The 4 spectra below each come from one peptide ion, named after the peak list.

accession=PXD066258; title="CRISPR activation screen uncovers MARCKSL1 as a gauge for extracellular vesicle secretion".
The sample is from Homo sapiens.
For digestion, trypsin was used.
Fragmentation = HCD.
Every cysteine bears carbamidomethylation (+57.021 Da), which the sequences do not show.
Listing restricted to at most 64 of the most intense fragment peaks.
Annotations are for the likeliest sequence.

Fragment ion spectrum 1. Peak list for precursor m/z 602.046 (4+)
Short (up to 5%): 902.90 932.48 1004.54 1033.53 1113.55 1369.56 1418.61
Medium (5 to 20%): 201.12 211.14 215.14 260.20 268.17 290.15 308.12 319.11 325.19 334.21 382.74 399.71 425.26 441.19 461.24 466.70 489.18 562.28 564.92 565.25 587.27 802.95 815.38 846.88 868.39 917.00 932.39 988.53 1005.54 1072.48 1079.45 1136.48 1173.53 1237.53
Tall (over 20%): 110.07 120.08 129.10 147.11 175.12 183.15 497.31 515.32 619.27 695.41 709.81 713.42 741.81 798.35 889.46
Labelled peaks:
175.12 → y1 +R
290.15 → y2 +D
932.39 → y7
466.70 → y7^2
1079.45 → y8 +F
1136.48 → y9 +G
1237.53 → y10 +T
619.27 → y10^2
741.81 → y13^2 +GGM
798.35 → y14^2 +L
846.88 → y15^2 +P
564.92 → y15^3
515.32 → b5
713.42 → b7 +PT
868.39 → y7-CH4SO
1072.48 → y9-CH4SO
1173.53 → y10-CH4SO
587.27 → y10-CH4SO^2
1418.61 → y13-CH4SO
709.81 → y13-CH4SO^2
497.31 → b5-H2O
695.41 → b7-H2O
183.15 → PL-CO internal
211.14 → PL internal
215.14 → LT internal
268.17 → PLG internal
325.19 → PLGG internal
110.07 → imm H
120.08 → imm F
565.25 → y15^3 isotope
Sequence: KLTATPTPLGGMTGFHM(ox)QTEDR, probability 0.90
Explained intensity: 66%

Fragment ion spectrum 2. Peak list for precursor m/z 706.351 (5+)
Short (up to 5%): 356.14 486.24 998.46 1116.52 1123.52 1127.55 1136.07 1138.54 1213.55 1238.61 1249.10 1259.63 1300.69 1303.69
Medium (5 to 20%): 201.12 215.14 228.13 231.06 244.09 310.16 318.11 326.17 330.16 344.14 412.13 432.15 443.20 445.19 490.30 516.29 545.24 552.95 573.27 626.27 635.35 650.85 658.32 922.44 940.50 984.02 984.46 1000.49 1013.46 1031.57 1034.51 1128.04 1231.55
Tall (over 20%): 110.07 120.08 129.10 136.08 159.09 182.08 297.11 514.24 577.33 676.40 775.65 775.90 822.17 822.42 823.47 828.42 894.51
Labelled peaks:
490.30 → y4
577.33 → y5 +S
676.40 → y6 +V
823.47 → y7 +F
894.51 → y8 +A
1031.57 → y9 +H
516.29 → y9^2
1300.69 → y12 +PTA
650.85 → y12^2
828.42 → y15^2 +PEE
244.09 → b3 +DGA
998.46 → b9
573.27 → b10^2 +F
1249.10 → b22^2
215.14 → TL internal
356.14 → PEE internal
110.07 → imm H
120.08 → imm F
159.09 → imm W
Sequence: DGAWGAFRHFLLEEDKPEEPTAHAFVSTLTR, probability 0.90
Explained intensity: 44%

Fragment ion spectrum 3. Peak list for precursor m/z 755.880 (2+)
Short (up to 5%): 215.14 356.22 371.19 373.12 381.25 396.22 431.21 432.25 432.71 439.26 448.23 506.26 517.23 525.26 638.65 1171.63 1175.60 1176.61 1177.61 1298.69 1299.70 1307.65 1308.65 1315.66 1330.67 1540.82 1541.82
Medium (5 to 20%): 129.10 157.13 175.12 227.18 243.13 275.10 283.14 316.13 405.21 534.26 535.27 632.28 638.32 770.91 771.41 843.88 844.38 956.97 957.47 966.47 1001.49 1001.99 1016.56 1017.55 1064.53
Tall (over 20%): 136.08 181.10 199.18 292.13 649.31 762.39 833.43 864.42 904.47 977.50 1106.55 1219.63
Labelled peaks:
175.12 → y1 +R
638.32 → y5
864.42 → y7 +PE
432.71 → y7^2
977.50 → y8 +I
1106.55 → y9 +E
1219.63 → y10 +L
292.13 → b2 +YQ
405.21 → b3 +L
534.26 → b4 +E
1330.67 → y11-NH3
275.10 → b2-NH3
517.23 → b4-NH3
506.26 → a4
215.14 → LE-CO internal
243.13 → LE internal
356.22 → LEI internal
371.19 → QLE internal
136.08 → imm Y
Sequence: YQLEIPENFTTR, probability 0.99
Explained intensity: 48%

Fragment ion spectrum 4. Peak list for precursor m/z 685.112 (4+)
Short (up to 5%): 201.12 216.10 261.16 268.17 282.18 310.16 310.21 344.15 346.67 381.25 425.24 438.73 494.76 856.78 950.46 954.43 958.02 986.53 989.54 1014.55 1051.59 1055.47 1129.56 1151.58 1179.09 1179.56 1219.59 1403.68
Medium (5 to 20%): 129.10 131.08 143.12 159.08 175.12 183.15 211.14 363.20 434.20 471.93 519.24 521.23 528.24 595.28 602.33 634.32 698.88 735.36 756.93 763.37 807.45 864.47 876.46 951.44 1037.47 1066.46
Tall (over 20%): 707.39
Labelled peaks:
175.12 → y1 +R
363.20 → y3 +TS
494.76 → y9^2
602.33 → y11^2 +SK
707.39 → y13^2 +PI
471.93 → y13^3
756.93 → y14^2 +V
807.45 → y15^2 +T
864.47 → y16^2 +N
1129.56 → y21^2
1179.09 → y22^2 +V
268.17 → b3 +GLP
381.25 → b4 +L
698.88 → y13-NH3^2
143.12 → a2
183.15 → LP-CO internal
201.12 → TV internal
211.14 → LP internal
216.10 → NT internal
310.21 → PLV internal
425.24 → PLVD internal
Sequence: GLPLVDDGGWNTVPISKGSRPIDTSR, probability 0.90
Explained intensity: 57%